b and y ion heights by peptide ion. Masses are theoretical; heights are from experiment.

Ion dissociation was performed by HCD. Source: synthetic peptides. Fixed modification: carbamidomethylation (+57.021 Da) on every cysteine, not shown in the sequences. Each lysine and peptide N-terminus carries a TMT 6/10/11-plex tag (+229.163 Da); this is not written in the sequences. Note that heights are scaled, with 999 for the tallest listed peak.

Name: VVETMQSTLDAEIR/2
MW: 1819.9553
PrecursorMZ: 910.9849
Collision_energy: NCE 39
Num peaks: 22
175.119 410 y1
288.203 719 y2
329.239 799 b1
417.246 40 y3
428.307 320 b2
488.283 999 y4
557.350 360 b3
603.310 70 y5
658.397 290 b4
716.394 70 y6
789.438 220 b5
817.441 40 y7
904.473 110 y8
917.496 220 b6
1004.528 90 b7
1032.532 60 y9
1105.576 60 b8
1163.573 60 y10
1264.620 150 y11
1333.687 130 b10
1393.663 150 y12
1492.731 230 y13

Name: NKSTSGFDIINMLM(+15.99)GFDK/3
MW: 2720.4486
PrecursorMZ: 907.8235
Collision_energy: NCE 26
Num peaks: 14
376.276 300 y1
491.303 200 y2
638.371 100 y3
648.353 799 b8^2+
695.393 599 y4
704.895 599 b9^2+
761.438 799 b10^2+
818.459 999 b11^2+
842.428 500 y5
883.979 799 b12^2+
940.521 599 b13^2+
955.512 300 y6
1014.039 300 b14^2+
1200.595 200 y8

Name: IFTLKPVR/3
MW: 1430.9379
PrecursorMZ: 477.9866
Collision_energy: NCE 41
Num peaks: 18
175.119 999 y1
274.187 30 y2
343.254 490 b1
364.753 40 y4^2+
371.240 370 y3
421.295 60 y5^2+
471.819 90 y6^2+
490.323 340 b2
531.360 789 b5^2+
545.353 450 y7^2+
579.886 50 b6^2+
591.370 490 b3
629.420 130 b7^2+
704.454 210 b4
728.498 80 y4
841.582 80 y5
942.630 140 y6
1089.698 210 y7